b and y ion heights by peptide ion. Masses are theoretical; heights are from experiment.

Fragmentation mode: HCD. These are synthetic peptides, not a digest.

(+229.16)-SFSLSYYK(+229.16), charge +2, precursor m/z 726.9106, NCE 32
Masse 317.202, Int. 20 = b1 | Masse 376.276, Int. 100 = y1 | Masse 464.271, Int. 15 = b2 | Masse 539.339, Int. 18 = y2 | Masse 551.303, Int. 19 = b3
Masse 664.387, Int. 14 = b4 | Masse 702.402, Int. 14 = y3 | Masse 751.419, Int. 16 = b5 | Masse 789.434, Int. 25 = y4 | Masse 902.518, Int. 11 = y5
Masse 914.482, Int. 13 = b6 | Masse 989.551, Int. 16 = y6 | Masse 1136.619, Int. 11 = y7

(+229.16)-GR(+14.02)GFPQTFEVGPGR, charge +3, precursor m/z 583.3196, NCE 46
Masse 165.100, Int. 4 = y3 2+ | Masse 175.119, Int. 100 = y1 | Masse 229.158, Int. 13 = b2 2+ | Masse 232.140, Int. 8 = y2 | Masse 243.145, Int. 2 = y5 2+
Masse 257.669, Int. 13 = b3 2+ | Masse 287.192, Int. 20 = b1 | Masse 329.193, Int. 26 = y3 | Masse 331.203, Int. 13 = b4 2+ | Masse 379.729, Int. 14 = b5 2+
Masse 386.215, Int. 77 = y4 | Masse 443.758, Int. 43 = b6 2+ | Masse 457.308, Int. 5 = b2 | Masse 485.283, Int. 90 = y5 | Masse 494.282, Int. 32 = b7 2+
Masse 514.330, Int. 5 = b3 | Masse 567.817, Int. 10 = b8 2+ | Masse 614.326, Int. 29 = y6 | Masse 632.338, Int. 15 = b9 2+ | Masse 661.398, Int. 8 = b4
Masse 761.394, Int. 23 = y7 | Masse 787.420, Int. 3 = b13 2+ | Masse 862.442, Int. 20 = y8 | Masse 886.510, Int. 3 = b6 | Masse 987.557, Int. 4 = b7
Masse 990.500, Int. 5 = y9 | Masse 1087.553, Int. 8 = y10

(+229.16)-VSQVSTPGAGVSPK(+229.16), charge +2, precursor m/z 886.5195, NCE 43
Masse 329.239, Int. 53 = b1 | Masse 376.276, Int. 38 = y1 | Masse 416.271, Int. 40 = b2 | Masse 473.328, Int. 100 = y2 | Masse 544.329, Int. 71 = b3
Masse 560.361, Int. 40 = y3 | Masse 643.398, Int. 34 = b4 | Masse 659.429, Int. 5 = y4 | Masse 716.450, Int. 9 = y5 | Masse 730.430, Int. 34 = b5
Masse 831.477, Int. 15 = b6 | Masse 844.509, Int. 4 = y7 | Masse 941.562, Int. 21 = y8 | Masse 985.552, Int. 3 = b8 | Masse 1056.589, Int. 3 = b9
Masse 1113.610, Int. 3 = b10 | Masse 1129.641, Int. 3 = y10

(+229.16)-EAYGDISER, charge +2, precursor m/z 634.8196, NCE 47
Masse 175.119, Int. 100 = y1 | Masse 304.162, Int. 8 = y2 | Masse 359.213, Int. 42 = b1 | Masse 391.194, Int. 8 = y3 | Masse 430.250, Int. 29 = b2
Masse 504.278, Int. 39 = y4 | Masse 593.313, Int. 9 = b3 | Masse 619.305, Int. 1 = y5 | Masse 650.335, Int. 8 = b4 | Masse 676.326, Int. 2 = y6
Masse 765.362, Int. 43 = b5 | Masse 839.389, Int. 2 = y7 | Masse 878.446, Int. 2 = b6 | Masse 910.427, Int. 5 = y8

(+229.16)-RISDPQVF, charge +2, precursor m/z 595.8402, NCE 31
Masse 166.086, Int. 7 = y1 | Masse 265.155, Int. 6 = y2 | Masse 351.211, Int. 100 = b4 2+ | Masse 386.271, Int. 3 = b1 | Masse 399.737, Int. 4 = b5 2+
Masse 463.766, Int. 84 = b6 2+ | Masse 490.266, Int. 29 = y4 | Masse 513.301, Int. 43 = b7 2+ | Masse 701.414, Int. 92 = b4 | Masse 798.467, Int. 2 = b5
Masse 926.526, Int. 28 = b6 | Masse 1025.594, Int. 3 = b7

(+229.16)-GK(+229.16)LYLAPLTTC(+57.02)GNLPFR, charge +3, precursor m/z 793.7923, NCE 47
Masse 175.119, Int. 31 = y1 | Masse 287.192, Int. 9 = b1 | Masse 322.187, Int. 3 = y2 | Masse 322.728, Int. 22 = b2 2+ | Masse 379.270, Int. 48 = b3 2+
Masse 419.240, Int. 25 = y3 | Masse 460.802, Int. 100 = b4 2+ | Masse 517.344, Int. 39 = b5 2+ | Masse 532.324, Int. 9 = y4 | Masse 552.863, Int. 32 = b6 2+
Masse 644.450, Int. 22 = b2 | Masse 646.367, Int. 2 = y5 | Masse 657.931, Int. 3 = b8 2+ | Masse 703.389, Int. 9 = y6 | Masse 708.455, Int. 1 = b9 2+
Masse 757.534, Int. 14 = b3 | Masse 863.419, Int. 6 = y7 | Masse 920.597, Int. 16 = b4 | Masse 964.467, Int. 6 = y8 | Masse 1033.681, Int. 5 = b5
Masse 1065.515, Int. 8 = y9 | Masse 1104.718, Int. 3 = b6 | Masse 1178.599, Int. 3 = y10 | Masse 1275.651, Int. 8 = y11 | Masse 1346.688, Int. 2 = y12

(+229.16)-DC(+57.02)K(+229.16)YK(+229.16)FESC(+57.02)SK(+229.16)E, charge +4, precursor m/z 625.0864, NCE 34
Masse 148.060, Int. 6 = y1 | Masse 345.197, Int. 90 = b1 | Masse 431.746, Int. 20 = b3 2+ | Masse 461.607, Int. 23 = b5 3+ | Masse 505.228, Int. 8 = b2
Masse 505.318, Int. 25 = y2 | Masse 510.630, Int. 29 = b6 3+ | Masse 513.278, Int. 11 = b4 2+ | Masse 553.644, Int. 100 = b7 3+ | Masse 582.655, Int. 27 = b8 3+
Masse 592.350, Int. 52 = y3 | Masse 635.998, Int. 31 = b9 3+ | Masse 718.383, Int. 92 = y11 3+ | Masse 736.895, Int. 15 = y8 2+ | Masse 752.381, Int. 48 = y4
Masse 818.426, Int. 16 = y9 2+ | Masse 829.963, Int. 18 = b7 2+ | Masse 839.413, Int. 69 = y5 | Masse 968.456, Int. 20 = y6 | Masse 1115.524, Int. 13 = y7

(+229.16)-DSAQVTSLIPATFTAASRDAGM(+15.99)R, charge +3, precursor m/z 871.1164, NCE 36
Masse 175.119, Int. 43 = y1 | Masse 345.197, Int. 48 = b1 | Masse 432.229, Int. 24 = b2 | Masse 450.213, Int. 38 = y4 | Masse 503.266, Int. 33 = b3
Masse 631.325, Int. 100 = b4 | Masse 730.393, Int. 57 = b5 | Masse 734.354, Int. 14 = y14 2+ | Masse 831.441, Int. 29 = b6 | Masse 918.473, Int. 67 = b7
Masse 941.478, Int. 10 = y18 2+ | Masse 1024.055, Int. 14 = b18 2+ | Masse 1031.557, Int. 71 = b8 | Masse 1081.568, Int. 81 = b19 2+ | Masse 1090.560, Int. 5 = y21 2+
Masse 1134.076, Int. 10 = y22 2+ | Masse 1144.641, Int. 71 = b9 | Masse 1219.115, Int. 10 = b22 2+ | Masse 1467.701, Int. 5 = y14